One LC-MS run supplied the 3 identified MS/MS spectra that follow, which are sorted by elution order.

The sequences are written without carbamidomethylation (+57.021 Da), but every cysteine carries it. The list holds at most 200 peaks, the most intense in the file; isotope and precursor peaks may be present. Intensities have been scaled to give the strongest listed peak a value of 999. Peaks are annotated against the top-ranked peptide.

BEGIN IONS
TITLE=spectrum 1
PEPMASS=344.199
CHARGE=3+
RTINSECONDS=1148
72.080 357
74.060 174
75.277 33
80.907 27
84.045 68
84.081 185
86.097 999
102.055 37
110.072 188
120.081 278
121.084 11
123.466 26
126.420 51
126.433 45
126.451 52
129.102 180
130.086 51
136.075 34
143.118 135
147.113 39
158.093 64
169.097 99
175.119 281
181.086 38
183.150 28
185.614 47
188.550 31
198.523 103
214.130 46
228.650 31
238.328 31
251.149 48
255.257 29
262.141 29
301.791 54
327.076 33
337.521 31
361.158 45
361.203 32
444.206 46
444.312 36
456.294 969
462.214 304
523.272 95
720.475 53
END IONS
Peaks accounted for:
175.119	y1 +R
456.294	y4 +PAL
228.650	y4++
214.130	b2 +RG
181.086	b3++ +M[+15.9949]
462.214	b4 +T
158.093	y1-NH3
444.206	b4-H2O
169.097	int PA
74.060	immonium T
86.097	immonium L/I
Proposed peptides: {"RGM[+15.9949]TIPALR": "confident"}
Theoretical neutral mass: 1029.5753 Da
Species: Sordaria macrospora
Neutral mass: 1029.575 Da

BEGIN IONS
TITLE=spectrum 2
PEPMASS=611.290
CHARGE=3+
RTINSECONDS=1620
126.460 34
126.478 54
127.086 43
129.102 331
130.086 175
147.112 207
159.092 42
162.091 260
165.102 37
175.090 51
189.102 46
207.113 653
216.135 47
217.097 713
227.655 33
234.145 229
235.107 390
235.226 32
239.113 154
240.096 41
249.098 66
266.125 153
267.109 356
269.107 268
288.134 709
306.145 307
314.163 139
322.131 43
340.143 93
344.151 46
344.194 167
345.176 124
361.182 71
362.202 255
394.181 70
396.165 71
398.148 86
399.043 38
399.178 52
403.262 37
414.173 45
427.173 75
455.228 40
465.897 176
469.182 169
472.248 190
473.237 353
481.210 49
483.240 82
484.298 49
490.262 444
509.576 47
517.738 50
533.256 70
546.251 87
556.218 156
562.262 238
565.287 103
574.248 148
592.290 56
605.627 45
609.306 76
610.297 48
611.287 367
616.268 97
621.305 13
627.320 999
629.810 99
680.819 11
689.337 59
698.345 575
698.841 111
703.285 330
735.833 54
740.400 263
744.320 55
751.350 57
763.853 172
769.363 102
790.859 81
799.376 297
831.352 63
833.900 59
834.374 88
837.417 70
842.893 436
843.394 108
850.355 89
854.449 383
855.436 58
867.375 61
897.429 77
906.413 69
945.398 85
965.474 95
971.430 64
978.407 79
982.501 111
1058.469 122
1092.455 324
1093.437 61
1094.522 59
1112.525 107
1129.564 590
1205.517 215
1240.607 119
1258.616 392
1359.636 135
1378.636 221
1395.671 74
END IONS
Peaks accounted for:
147.112	y1 +K
234.145	y2 +S
362.202	y3 +Q
490.262	y4 +Q
627.320	y5 +H
314.163	y5++
740.400	y6 +L
854.449	y7 +N
982.501	y8 +Q
1129.564	y9 +F
565.287	y9++
1258.616	y10 +E
629.810	y10++
1395.671	y11 +H
698.345	y11++
763.853	y12++ +M
509.576	y12+++
799.376	y13++ +A
533.256	y13+++
842.893	y14++ +S
562.262	y14+++
235.107	b2 +FS
306.145	b3 +A
574.248	b5 +MH
703.285	b6 +E
850.355	b7 +F
978.407	b8 +Q
1092.455	b9 +N
735.833	b12++ +LHQ
129.102	y1-H2O
130.086	y1-NH3
216.135	y2-H2O
344.194	y3-H2O
345.176	y3-NH3
472.248	y4-H2O
473.237	y4-NH3
609.306	y5-H2O
837.417	y7-NH3
965.474	y8-NH3
483.240	y8-NH3++
1240.607	y10-H2O
621.305	y10-NH3++
1378.636	y11-NH3
689.337	y11-H2O++
833.900	y14-H2O++
217.097	b2-H2O
288.134	b3-H2O
790.859	b13-H2O++
834.374	b14-H2O++
207.113	a2
546.251	a5
611.287	precursor+++
239.113	int HE-CO
249.098	int HE-H2O
266.125	int HQ
267.109	int HE
269.107	int MH
340.143	int AMH
394.181	int HQQ
396.165	int HEF-H2O
398.148	int MHE
414.173	int HEF
427.173	int SAMH
469.182	int AMHE
481.210	int HQQS
698.841	y11++ iso1
843.394	y14++ iso1
Proposed peptides: {"FSAMHEFQNLHQQSK": "confident"}
Theoretical neutral mass: 1830.8472 Da
Species: Sordaria macrospora
Neutral mass: 1830.848 Da

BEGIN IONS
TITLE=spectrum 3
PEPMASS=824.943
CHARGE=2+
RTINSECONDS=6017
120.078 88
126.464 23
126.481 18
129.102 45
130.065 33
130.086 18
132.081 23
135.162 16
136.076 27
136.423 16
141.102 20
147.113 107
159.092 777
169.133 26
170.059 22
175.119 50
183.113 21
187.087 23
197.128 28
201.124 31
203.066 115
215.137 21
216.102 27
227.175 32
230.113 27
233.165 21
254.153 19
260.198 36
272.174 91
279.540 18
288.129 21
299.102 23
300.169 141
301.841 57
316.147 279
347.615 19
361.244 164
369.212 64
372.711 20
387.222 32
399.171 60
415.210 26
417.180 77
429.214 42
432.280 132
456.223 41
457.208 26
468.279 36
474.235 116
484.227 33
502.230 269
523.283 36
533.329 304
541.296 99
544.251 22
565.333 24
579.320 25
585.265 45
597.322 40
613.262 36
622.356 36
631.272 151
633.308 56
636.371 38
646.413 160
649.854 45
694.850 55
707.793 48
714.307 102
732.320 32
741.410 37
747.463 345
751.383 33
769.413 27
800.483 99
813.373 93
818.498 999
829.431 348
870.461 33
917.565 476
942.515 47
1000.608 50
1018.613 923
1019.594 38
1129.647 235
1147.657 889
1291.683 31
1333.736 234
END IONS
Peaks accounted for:
147.113	y1 +K
260.198	y2 +I
361.244	y3 +T
432.280	y4 +A
533.329	y5 +T
646.413	y6 +I
747.463	y7 +T
818.498	y8 +A
917.565	y9 +V
1018.613	y10 +T
1147.657	y11 +E
1333.736	y12 +W
203.066	b2 +SD
316.147	b3 +L
502.230	b4 +W
631.272	b5 +E
732.320	b6 +T
129.102	y1-H2O
130.086	y1-NH3
800.483	y8-H2O
1000.608	y10-H2O
1129.647	y11-H2O
613.262	b5-H2O
714.307	b6-H2O
813.373	b7-H2O
474.235	a4
183.113	int TV-H2O
197.128	int TI-H2O
201.124	int TV
215.137	int TI
272.174	int LW-CO
300.169	int LW
387.222	int ATIT
417.180	int WET
429.214	int LWE
159.092	immonium W
Proposed peptides: {"SDLWETVATITATIK": "confident"}
Theoretical neutral mass: 1647.8720 Da
Species: Sordaria macrospora
Neutral mass: 1647.871 Da

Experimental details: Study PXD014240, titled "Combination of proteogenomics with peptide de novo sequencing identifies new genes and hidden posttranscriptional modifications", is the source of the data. Species of origin: Sordaria macrospora. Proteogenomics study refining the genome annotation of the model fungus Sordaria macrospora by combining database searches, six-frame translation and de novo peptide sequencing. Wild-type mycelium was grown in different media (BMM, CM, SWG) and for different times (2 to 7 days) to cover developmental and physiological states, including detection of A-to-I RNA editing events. The sample: strain: R19027 (wild type); genotype: wild type; genome: PRJNA391581; material: mycelium; time: 7 days; medium: BMM liquid medium; method: trypsin digestion, pH 8. Protein cleavage by trypsin.